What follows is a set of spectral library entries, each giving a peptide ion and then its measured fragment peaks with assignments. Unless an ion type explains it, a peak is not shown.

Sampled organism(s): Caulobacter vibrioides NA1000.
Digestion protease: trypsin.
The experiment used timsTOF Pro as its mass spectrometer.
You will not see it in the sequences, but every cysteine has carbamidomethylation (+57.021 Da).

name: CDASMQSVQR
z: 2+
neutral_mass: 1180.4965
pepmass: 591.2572
mz_array: [285.166, 303.181, 434.136, 489.276, 780.260, 835.402, 906.447, 1021.453]
intensity_array: [236, 258, 281, 387, 320, 241, 999, 270]
annotation: ["y2-H2O", "y2", "b4", "y4", "b7", "y7", "y8", "y9"]
P(correct): 0.99